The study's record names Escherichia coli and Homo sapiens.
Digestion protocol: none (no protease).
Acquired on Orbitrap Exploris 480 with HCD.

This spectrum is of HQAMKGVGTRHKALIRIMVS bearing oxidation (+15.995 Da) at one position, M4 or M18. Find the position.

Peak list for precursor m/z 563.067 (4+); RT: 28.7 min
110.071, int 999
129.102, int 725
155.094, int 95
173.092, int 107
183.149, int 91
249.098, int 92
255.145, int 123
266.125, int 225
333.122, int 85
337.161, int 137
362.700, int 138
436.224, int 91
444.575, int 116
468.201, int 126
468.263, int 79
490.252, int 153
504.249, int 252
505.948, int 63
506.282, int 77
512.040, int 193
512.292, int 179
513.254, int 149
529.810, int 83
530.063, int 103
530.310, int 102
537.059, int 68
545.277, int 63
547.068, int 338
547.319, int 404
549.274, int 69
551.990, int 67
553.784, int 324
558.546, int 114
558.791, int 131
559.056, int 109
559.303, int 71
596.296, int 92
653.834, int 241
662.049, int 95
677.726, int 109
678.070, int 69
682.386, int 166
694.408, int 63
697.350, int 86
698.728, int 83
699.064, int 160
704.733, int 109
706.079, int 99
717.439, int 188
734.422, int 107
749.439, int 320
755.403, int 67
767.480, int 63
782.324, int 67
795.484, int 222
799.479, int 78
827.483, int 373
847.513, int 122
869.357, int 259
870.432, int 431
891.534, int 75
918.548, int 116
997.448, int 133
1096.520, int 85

Evidence: b4 at 468.201, y13^2+ at 749.439 and y15^2+ at 827.483. Fits M18. Does not fit M4. Answer: M18 (HQAMKGVGTRHKALIRIM(ox)VS).

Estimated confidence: firm
Marked peaks: 110.071 imm(H); 547.319 precursor-CH4SO^4+ M+1; 827.483 y15^2+; 547.068 precursor-CH4SO^4+; 749.439 y13^2+; 266.125 b2; 795.484 y15-CH4SO^2+; 717.439 y13-CH4SO^2+; 682.386 b18^3+; 337.161 b3; 468.201 b4; 847.513 y7; 918.548 y8; 444.575 b12^3+; 704.733 y19^3+; 734.422 y6; 530.310 int. IRIM(ox); 662.049 y18^3+; 249.098 b2-NH3; 596.296 b5; 506.282 b14^3+ M+1; 891.534 y16^2+; 551.990 y15^3+; 505.948 b14^3+